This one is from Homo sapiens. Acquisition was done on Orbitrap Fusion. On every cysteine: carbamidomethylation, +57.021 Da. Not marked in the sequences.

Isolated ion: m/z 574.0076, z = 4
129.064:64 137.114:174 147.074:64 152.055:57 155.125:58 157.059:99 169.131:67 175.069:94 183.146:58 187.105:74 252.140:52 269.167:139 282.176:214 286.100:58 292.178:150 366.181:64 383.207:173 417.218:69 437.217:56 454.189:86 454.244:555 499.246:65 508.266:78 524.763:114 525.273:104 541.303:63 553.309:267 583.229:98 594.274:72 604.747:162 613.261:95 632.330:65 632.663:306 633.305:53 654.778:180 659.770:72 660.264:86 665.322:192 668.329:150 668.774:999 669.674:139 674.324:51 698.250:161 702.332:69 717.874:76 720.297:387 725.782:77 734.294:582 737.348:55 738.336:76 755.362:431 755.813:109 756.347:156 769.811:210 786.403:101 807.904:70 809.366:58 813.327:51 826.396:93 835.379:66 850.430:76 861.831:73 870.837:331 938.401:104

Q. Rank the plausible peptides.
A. DR[+10.0083]GDEDQSR[+10.0083]EQMASDVANNK[+8.0142]
Assignment confidence: near certain, 99%
Lower-ranked matches: none

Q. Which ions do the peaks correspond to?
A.
137.114	y1-H2O+
155.125	y1+
252.140	y2-NH3+
269.167	y2+
366.181	y3-NH3+
383.207	y3+
437.217	y4-NH3+
454.189	b4+
454.244	y4+
553.309	y5+
583.229	b5+
604.747	b10++
659.770	b11-H2O++
660.264	b11-NH3++
668.329	y6+
668.774	b11++
698.250	b6+
725.782	b12-NH3++
734.294	b12++
737.348	y7-H2O+
738.336	y7-NH3+
755.362	y7+
769.811	b13++
809.366	y8-NH3+
813.327	b14++
826.396	y8+
861.831	b15-H2O++
870.837	b15++

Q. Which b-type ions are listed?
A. b4, b5, b6, b10, b11, b12, b13, b14 and b15.